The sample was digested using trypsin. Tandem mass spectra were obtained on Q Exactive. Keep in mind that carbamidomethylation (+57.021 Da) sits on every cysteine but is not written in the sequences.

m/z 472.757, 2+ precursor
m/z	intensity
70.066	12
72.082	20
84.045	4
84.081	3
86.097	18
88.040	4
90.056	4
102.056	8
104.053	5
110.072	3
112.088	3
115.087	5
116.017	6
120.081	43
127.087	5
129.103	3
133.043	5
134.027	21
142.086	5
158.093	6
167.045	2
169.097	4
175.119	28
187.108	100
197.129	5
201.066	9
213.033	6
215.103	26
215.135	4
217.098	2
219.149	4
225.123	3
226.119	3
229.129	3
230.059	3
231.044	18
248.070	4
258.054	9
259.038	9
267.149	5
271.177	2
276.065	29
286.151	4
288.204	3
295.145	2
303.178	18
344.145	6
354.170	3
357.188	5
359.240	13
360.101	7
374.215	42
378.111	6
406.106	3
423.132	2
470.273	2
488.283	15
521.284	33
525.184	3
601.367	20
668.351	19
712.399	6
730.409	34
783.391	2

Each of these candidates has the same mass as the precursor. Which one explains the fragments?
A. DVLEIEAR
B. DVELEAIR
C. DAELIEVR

DVELEAIR, option B.

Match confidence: very high
Identified fragments:
187.108  a2
730.409  y6
175.119  y1
215.103  b2
601.367  y5
72.082  immonium V
86.097  immonium L/I
488.283  y4
359.240  y3
102.056  immonium E
712.399  y6-H2O
344.145  b3
158.093  y1-NH3
88.040  a1
84.045  immonium E-H2O
288.204  y2
112.088  immonium R-NH3
271.177  y2-NH3
470.273  y4-H2O